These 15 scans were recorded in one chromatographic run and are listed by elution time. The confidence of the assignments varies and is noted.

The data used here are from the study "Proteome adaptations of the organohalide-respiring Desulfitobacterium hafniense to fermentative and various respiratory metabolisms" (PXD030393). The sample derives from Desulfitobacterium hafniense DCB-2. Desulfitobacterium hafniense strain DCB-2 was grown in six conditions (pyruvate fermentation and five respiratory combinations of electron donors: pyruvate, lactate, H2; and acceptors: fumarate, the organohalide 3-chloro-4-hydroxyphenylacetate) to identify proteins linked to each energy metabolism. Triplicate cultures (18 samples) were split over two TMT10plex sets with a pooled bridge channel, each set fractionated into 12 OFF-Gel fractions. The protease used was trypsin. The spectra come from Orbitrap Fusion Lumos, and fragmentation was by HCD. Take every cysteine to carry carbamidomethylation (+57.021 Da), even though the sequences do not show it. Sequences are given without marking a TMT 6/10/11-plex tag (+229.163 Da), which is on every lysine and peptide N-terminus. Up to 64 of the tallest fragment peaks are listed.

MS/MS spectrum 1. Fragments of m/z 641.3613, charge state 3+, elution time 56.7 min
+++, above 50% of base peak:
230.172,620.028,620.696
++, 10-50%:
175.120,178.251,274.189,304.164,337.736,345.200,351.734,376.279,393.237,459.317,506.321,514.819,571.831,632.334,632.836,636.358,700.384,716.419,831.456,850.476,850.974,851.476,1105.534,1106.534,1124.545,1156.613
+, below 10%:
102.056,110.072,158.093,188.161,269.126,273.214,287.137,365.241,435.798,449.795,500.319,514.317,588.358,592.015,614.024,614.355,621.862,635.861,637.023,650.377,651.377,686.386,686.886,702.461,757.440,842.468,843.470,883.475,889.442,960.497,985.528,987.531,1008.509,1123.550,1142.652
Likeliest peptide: DKPVEDQ[Deamidated]QM[Oxidation]K (0.85); else DKPVEDQQ[Deamidated]M[Oxidation]K (0.15)
These differ only in where the modification sits.
Formula: C74[13C]12H143N16[15N]3O27S | Explained intensity: 41% | Protein: Peptidyl-prolyl cis-trans isomerase (Dhaf_2997, B8FYU7) | Position in protein: 153-162 | Organism: Desulfitobacterium hafniense
Marked peaks (first sequence): 102.056 is immonium E, 230.172 is intact tag, 345.200 is b1+, 351.734 is b2++, 376.279 is y1+, 449.795 is b4++, 459.317 is y2-CH4SO+, 514.317 is b5++, 571.831 is b6++, 620.028 is parent-CH4SO+++, 636.358 is b7++, 651.377 is y3+, 700.384 is b8++, 702.461 is b2+, 716.419 is y4-CH4SO+, 960.497 is y6-CH4SO+, 1106.534 is y7-NH3+, 1123.550 is y7+, 1142.652 is b6+, 1156.613 is y8-CH4SO+

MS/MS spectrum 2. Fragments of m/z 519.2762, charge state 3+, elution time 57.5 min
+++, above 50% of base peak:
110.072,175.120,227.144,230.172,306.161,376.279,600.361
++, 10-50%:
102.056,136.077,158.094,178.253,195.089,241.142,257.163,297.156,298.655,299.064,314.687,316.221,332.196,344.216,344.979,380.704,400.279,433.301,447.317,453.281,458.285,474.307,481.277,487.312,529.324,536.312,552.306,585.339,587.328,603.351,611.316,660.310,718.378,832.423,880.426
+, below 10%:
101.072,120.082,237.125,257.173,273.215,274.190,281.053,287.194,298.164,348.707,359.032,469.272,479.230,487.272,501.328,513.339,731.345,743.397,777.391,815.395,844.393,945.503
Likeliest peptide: unidentified

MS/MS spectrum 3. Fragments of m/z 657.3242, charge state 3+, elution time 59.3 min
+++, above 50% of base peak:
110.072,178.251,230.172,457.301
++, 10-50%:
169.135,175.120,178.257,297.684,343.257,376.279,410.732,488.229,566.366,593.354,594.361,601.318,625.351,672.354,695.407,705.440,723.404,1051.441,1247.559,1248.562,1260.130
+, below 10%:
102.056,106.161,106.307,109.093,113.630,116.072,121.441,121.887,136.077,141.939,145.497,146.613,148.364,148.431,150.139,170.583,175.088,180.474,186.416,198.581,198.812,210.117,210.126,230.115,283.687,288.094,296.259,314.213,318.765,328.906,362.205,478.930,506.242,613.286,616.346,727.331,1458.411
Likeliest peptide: INHEPVSAEEEW[Oxidation]ER (0.70); else anything else (0.30)
Marked peaks: 102.056 is immonium E, 110.072 is immonium H, 175.120 is y1+, 230.172 is intact tag, 297.684 is b3++, 343.257 is b1+, 362.205 is b4++, 410.732 is b5++, 457.301 is b2+, 488.229 is y3-H2O+, 506.242 is y3+, 566.366 is a3+, 594.361 is b3+, 613.286 is internal-PVSAEE, 695.407 is a4+, 723.404 is b4+, 1051.441 is y8+, 1247.559 is y10+, 1248.562 is y10+ iso1

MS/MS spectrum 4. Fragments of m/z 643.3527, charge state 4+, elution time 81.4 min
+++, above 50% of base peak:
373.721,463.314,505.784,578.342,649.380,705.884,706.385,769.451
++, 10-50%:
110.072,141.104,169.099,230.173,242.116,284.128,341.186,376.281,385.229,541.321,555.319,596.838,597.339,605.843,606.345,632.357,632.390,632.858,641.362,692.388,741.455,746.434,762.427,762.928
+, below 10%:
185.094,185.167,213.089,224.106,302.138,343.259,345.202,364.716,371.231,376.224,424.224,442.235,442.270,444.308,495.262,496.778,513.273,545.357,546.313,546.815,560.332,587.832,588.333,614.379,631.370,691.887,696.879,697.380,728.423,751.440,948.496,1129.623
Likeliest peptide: LTTSHP[Oxidation]QVTAELVSDPADSK (0.75); else anything else (0.25)
Marked peaks: 110.072 is immonium H, 141.104 is internal-PA-CO, 169.099 is internal-PA, 185.094 is internal-DP-CO, 213.089 is internal-DP, 230.173 is intact tag, 242.116 is internal-P[Oxidation]Q, 284.128 is internal-DPA, 302.138 is internal-TAE, 341.186 is internal-P[Oxidation]QV, 343.259 is b1+, 364.716 is y5-H2O++, 373.721 is y5++, 376.224 is b5-H2O++, 376.281 is y1+, 385.229 is b5++, 442.235 is internal-P[Oxidation]QVT, 444.308 is b2+, 463.314 is y2+, 496.778 is b7-H2O++, 505.784 is b7++, 513.273 is internal-P[Oxidation]QVTA, 545.357 is b3+, 546.313 is b8-H2O++, 546.815 is b8-H2O++ iso1, 555.319 is b8++, 560.332 is y3-H2O+, 578.342 is y3+, 596.838 is b9-H2O++, 597.339 is b9-H2O++ iso1, 605.843 is b9++, 606.345 is b9++ iso1, 614.379 is b4-H2O+, 631.370 is y4-H2O+, 632.357 is y4-NH3+, 632.390 is b4+, 641.362 is b10++, 649.380 is y4+, 696.879 is b11-H2O++, 697.380 is b11-H2O++ iso1, 705.884 is b11++, 706.385 is b11++ iso1, 728.423 is y5-H2O+, 741.455 is a5+, 746.434 is y5+, 751.440 is b5-H2O+, 762.427 is b12++, 762.928 is b12++ iso1, 769.451 is b5+, 948.496 is y7+

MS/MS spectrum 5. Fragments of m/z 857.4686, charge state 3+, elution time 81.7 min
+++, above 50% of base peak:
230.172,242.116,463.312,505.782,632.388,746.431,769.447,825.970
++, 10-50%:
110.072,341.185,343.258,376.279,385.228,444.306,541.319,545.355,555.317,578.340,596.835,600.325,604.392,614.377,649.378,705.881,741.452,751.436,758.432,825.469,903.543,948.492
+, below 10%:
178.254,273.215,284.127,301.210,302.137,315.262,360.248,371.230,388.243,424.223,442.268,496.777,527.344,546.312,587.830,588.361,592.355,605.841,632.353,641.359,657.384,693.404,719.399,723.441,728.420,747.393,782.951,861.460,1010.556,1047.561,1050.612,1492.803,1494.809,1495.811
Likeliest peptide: LTTSHP[Oxidation]QVTAELVSDPADSK (0.75); else anything else (0.25)
Marked peaks: 110.072 is immonium H, 230.172 is intact tag, 242.116 is internal-P[Oxidation]Q, 284.127 is internal-DPA, 302.137 is internal-TAE, 315.262 is a1+, 341.185 is internal-P[Oxidation]QV, 343.258 is b1+, 376.279 is y1+, 385.228 is b5++, 444.306 is b2+, 463.312 is y2+, 496.777 is b7-H2O++, 505.782 is b7++, 527.344 is b3-H2O+, 545.355 is b3+, 546.312 is b8-H2O++, 555.317 is b8++, 578.340 is y3+, 596.835 is b9-H2O++, 604.392 is a4+, 605.841 is b9++, 614.377 is b4-H2O+, 632.353 is y4-NH3+, 632.388 is b4+, 641.359 is b10++, 649.378 is y4+, 705.881 is b11++, 728.420 is y5-H2O+, 741.452 is a5+, 746.431 is y5+, 751.436 is b5-H2O+, 769.447 is b5+, 861.460 is y6+, 948.492 is y7+, 1010.556 is b7+, 1047.561 is y8+

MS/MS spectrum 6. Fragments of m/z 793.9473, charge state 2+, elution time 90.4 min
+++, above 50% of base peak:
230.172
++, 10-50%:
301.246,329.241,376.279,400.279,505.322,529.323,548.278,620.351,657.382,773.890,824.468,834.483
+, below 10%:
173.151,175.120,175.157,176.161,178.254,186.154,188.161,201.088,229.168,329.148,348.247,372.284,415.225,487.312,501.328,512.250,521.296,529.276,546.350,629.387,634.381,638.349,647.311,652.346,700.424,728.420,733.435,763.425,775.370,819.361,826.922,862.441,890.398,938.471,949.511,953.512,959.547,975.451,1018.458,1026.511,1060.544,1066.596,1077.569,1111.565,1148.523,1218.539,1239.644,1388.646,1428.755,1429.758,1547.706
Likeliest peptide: TW[Trp->Kynurenin]IEPVVPGAER (0.40); else anything else (0.60)
Marked peaks: 175.120 is y1+, 230.172 is intact tag, 512.250 is y5-NH3+, 521.296 is b2+, 529.276 is y5+, 634.381 is b3+, 763.425 is b4+, 824.468 is y8+, 953.512 is y9+, 959.547 is b6+, 1066.596 is y10+, 1239.644 is y11-NH3+

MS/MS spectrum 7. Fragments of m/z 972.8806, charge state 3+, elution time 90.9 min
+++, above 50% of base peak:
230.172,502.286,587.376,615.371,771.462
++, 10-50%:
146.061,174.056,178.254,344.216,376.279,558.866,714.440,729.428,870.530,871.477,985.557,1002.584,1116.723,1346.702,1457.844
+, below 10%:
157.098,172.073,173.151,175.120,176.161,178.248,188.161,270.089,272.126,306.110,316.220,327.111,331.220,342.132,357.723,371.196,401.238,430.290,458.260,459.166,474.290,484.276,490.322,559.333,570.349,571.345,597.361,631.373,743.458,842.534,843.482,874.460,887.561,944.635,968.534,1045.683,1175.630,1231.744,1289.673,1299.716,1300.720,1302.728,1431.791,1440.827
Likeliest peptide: NGTIVGVDW[Trp->Kynurenin]NGIPEDATKPNK (0.90)
Formula: C120[13C]12H213N30[15N]3O40 | Explained intensity: 76% | Protein: Major membrane immunogen, membrane-anchored lipoprotein (Dhaf_1503, B8FP30) | Position in protein: 322-342 | Organism: Desulfitobacterium hafniense
Marked peaks: 157.098 is internal-VG, 172.073 is internal-NG, 230.172 is intact tag, 272.126 is internal-GVD, 306.110 is internal-DW[Trp->Kynurenin], 316.220 is a1+, 342.132 is internal-PED, 344.216 is b1+, 371.196 is internal-VGVD, 376.279 is y1+, 401.238 is b2+, 474.290 is a3+, 484.276 is b3-H2O+, 490.322 is y2+, 502.286 is b3+, 558.866 is y6++, 570.349 is y3-NH3+, 587.376 is y3+, 597.361 is b4-H2O+, 615.371 is b4+, 714.440 is b5+, 729.428 is y9++, 771.462 is b6+, 842.534 is a7+, 870.530 is b7+, 871.477 is internal-PEDATK, 944.635 is y4+, 968.534 is b8-NH3+, 985.557 is b8+, 1045.683 is y5+, 1116.723 is y6+, 1175.630 is b9+, 1231.744 is y7+, 1289.673 is b10+, 1346.702 is b11+, 1440.827 is y9-NH3+, 1457.844 is y9+

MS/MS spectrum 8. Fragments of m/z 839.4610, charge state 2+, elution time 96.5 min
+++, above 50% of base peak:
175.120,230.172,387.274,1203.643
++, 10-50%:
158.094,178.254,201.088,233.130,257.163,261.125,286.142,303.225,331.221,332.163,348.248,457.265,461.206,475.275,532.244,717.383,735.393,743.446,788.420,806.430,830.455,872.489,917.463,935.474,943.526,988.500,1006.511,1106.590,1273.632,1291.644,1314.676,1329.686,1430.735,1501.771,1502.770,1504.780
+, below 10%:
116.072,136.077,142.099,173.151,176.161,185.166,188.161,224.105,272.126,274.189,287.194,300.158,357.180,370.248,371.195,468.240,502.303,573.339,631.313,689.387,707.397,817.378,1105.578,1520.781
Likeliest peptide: unknown

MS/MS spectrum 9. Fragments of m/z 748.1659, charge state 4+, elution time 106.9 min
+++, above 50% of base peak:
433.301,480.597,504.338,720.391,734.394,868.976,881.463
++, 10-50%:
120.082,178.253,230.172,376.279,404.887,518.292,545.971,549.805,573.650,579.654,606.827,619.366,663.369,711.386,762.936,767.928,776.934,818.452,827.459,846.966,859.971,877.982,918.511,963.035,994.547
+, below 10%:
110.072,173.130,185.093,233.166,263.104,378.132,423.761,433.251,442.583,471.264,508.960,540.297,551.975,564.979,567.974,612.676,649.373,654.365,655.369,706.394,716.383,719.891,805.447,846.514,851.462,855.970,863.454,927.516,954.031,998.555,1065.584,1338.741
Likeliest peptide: no peptide assigned

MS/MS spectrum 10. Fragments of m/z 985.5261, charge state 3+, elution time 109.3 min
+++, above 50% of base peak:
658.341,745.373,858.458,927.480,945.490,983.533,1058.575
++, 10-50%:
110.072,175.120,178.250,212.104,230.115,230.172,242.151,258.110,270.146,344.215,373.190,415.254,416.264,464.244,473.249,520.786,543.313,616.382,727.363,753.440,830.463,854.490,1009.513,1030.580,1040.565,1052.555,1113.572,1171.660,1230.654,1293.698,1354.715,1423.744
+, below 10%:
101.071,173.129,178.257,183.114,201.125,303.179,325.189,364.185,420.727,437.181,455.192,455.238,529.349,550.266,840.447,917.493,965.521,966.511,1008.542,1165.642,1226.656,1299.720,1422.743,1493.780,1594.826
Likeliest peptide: unassigned

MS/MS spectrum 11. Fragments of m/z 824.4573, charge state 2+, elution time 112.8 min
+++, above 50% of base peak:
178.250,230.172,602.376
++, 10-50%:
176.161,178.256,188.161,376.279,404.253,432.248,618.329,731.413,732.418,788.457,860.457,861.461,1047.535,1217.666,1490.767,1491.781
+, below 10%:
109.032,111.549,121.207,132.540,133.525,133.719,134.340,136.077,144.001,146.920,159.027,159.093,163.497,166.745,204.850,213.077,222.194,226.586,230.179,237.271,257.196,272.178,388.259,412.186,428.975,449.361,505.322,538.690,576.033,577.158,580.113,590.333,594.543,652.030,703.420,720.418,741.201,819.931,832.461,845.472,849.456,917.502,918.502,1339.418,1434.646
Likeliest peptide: W[Oxidation]WLEWPEK (0.75); else anything else (0.25)
Marked peaks: 159.093 is immonium W, 230.172 is intact tag, 376.279 is y1+, 404.253 is a1+, 432.248 is b1+, 505.322 is y2+, 590.333 is a2+, 602.376 is y3+, 618.329 is b2+, 703.420 is a3+, 731.413 is b3+, 788.457 is y4+, 832.461 is a4+, 860.457 is b4+, 917.502 is y5+, 918.502 is y5+ iso1

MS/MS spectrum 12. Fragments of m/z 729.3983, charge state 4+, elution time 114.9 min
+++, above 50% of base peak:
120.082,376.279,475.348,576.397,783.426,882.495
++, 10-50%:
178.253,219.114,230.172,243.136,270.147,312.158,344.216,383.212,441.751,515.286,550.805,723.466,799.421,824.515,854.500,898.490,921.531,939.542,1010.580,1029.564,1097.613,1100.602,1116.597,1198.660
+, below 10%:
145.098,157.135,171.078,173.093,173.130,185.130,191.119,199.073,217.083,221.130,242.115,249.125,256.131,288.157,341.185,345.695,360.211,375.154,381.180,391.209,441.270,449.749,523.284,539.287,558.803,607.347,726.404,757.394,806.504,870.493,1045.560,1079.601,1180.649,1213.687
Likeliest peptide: no reliable match

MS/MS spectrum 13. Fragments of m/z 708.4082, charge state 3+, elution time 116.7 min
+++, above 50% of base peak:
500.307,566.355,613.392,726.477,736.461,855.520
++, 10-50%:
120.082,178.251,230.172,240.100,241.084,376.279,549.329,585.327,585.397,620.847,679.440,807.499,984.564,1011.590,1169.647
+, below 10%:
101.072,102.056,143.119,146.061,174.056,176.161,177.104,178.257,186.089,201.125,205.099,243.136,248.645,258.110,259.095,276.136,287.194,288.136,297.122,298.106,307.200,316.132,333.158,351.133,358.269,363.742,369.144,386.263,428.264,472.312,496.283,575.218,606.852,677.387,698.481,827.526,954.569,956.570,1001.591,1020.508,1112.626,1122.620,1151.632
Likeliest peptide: GVNLLEEQGFAGLW[Trp->Kynurenin]K (0.90)
Formula: C92[13C]8H157N21[15N]2O27 | Explained intensity: 85% | Protein: Alanine racemase (Dhaf_4842, B8FZ85) | Position in protein: 184-198 | Organism: Desulfitobacterium hafniense
Marked peaks: 101.072 is immonium Q, 102.056 is immonium E, 120.082 is immonium F, 177.104 is internal-GF-CO, 186.089 is internal-QG, 205.099 is internal-GF, 230.172 is intact tag, 240.100 is internal-EQ-H2O, 241.084 is internal-EE-H2O, 243.136 is internal-LE, 258.110 is internal-EQ, 259.095 is internal-EE, 276.136 is internal-GFA, 287.194 is b1+, 333.158 is internal-QGF, 358.269 is a2+, 376.279 is y1+, 386.263 is b2+, 472.312 is a3+, 500.307 is b3+, 549.329 is y2-NH3+, 566.355 is y2+, 585.397 is a4+, 613.392 is b4+, 679.440 is y3+, 698.481 is a5+, 726.477 is b5+, 736.461 is y4+, 807.499 is y5+, 827.526 is a6+, 855.520 is b6+, 954.569 is y6+, 956.570 is a7+, 984.564 is b7+, 1011.590 is y7+, 1112.626 is b8+, 1122.620 is y8-NH3+, 1151.632 is b9-H2O+, 1169.647 is b9+

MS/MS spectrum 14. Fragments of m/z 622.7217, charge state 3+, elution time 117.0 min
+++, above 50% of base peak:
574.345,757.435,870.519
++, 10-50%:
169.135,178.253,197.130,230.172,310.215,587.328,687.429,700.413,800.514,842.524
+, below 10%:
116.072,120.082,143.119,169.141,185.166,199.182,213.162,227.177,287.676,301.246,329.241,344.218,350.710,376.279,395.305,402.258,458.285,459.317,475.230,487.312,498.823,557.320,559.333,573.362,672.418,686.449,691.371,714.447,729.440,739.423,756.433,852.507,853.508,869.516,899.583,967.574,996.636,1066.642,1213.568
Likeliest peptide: VEELGIPVLLN[Ammonia-loss]TK (0.75); else anything else (0.25)
Marked peaks: 169.135 is internal-PV-CO, 185.166 is internal-VL-CO, 197.130 is internal-PV, 199.182 is internal-LL-CO, 213.162 is internal-VL, 227.177 is internal-LL, 230.172 is intact tag, 287.676 is y3++, 301.246 is a1+, 310.215 is internal-IPV, 329.241 is b1+, 344.218 is y4++, 376.279 is y1+, 458.285 is b2+, 459.317 is y2-H2O+, 498.823 is y7++, 557.320 is y3-NH3+, 559.333 is a3+, 574.345 is y3+, 587.328 is b3+, 672.418 is a4+, 687.429 is y4+, 700.413 is b4+, 729.440 is a5+, 739.423 is b5-H2O+, 757.435 is b5+, 800.514 is y5+, 842.524 is a6+, 852.507 is b6-H2O+, 870.519 is b6+, 899.583 is y6+, 967.574 is b7+, 996.636 is y7+, 1066.642 is b8+

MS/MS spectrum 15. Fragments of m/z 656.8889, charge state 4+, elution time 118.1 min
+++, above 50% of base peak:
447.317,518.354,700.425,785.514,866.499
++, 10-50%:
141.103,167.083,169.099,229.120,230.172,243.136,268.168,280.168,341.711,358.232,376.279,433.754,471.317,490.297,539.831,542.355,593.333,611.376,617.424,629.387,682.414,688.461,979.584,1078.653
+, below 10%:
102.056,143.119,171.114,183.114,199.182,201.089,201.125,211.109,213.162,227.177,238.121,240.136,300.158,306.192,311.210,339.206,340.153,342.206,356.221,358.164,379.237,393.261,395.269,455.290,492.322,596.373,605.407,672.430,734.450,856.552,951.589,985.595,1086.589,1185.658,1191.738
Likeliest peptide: QLASAP[Oxidation]CIVLLEVEAPAVAAK (0.75); else anything else (0.25)
Marked peaks: 102.056 is immonium E, 141.103 is internal-AP-CO, 143.119 is internal-AV-CO, 169.099 is internal-AP, 171.114 is internal-AV, 199.182 is internal-LL-CO, 201.089 is internal-EA, 201.125 is internal-EV-CO, 211.109 is internal-EV-H2O, 213.162 is internal-IV, 227.177 is internal-LL, 229.120 is internal-EV, 230.172 is intact tag, 240.136 is internal-APA, 243.136 is internal-LE, 268.168 is internal-PAV, 300.158 is internal-VEA, 339.206 is internal-APAV, 340.153 is internal-EVE-H2O, 342.206 is internal-LEV, 356.221 is internal-LLE, 358.164 is internal-EVE, 358.232 is b1+, 376.279 is y1+, 393.261 is y6++, 447.317 is y2+, 455.290 is internal-VLLE, 471.317 is b2+, 518.354 is y3+, 542.355 is b3+, 611.376 is b4-H2O+, 617.424 is y4+, 629.387 is b4+, 672.430 is a5+, 682.414 is b5-H2O+, 688.461 is y5+, 700.425 is b5+, 785.514 is y6+, 856.552 is y7+, 985.595 is y8+, 1086.589 is b8+, 1185.658 is b9+